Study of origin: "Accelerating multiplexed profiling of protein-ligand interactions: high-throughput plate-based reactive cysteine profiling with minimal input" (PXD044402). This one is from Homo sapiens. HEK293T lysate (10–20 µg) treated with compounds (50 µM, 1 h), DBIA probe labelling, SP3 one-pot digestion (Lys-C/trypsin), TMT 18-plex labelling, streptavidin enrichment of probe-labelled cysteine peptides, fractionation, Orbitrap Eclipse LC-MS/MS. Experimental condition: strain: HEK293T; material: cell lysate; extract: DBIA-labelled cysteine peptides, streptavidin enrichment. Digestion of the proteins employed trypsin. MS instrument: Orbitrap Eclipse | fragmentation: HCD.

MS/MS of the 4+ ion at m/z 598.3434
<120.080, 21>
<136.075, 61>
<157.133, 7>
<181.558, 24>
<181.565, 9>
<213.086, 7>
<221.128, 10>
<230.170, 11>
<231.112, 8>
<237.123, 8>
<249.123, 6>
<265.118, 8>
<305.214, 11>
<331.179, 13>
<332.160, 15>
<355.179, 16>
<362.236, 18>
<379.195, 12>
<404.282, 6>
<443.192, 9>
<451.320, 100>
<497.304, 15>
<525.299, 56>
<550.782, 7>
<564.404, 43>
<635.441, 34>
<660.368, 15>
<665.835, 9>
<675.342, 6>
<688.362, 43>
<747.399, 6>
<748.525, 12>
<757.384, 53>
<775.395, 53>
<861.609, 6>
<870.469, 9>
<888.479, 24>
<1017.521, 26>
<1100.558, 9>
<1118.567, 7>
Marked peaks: 451.320: y1 +K(tmtpro), 564.404: y2 +L, 635.441: y3 +A, 748.525: y4 +L, 861.609: y5 +L, 362.236: b1 +(tmtpro)-G, 525.299: b2 +Y, 688.362: b3 +Y, 775.395: b4 +S, 888.479: b5 +L, 1017.521: b6 +E, 1118.567: b7 +T, 757.384: b4-H2O, 870.469: b5-H2O, 1100.558: b7-H2O, 497.304: a2, 660.368: a3, 747.399: a4, 221.128: internal-TF-CO, 231.112: internal-TF-H2O, 237.123: internal-TY-CO, 249.123: internal-TF, 265.118: internal-TY, 120.080: F immonium, 136.075: Y immonium, 305.214: intact tag
ID: (tmtpro)-GYYSLETFTYLLALK(tmtpro), probability 0.99
Modifications: a TMTpro tag on the N-terminus and a TMTpro tag on K15 | Mass error: +0.6 ppm | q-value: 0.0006 | Taxon: Homo sapiens | Precursor neutral mass: 2389.344 Da | Residues whose order the peaks leave open: F8-Y10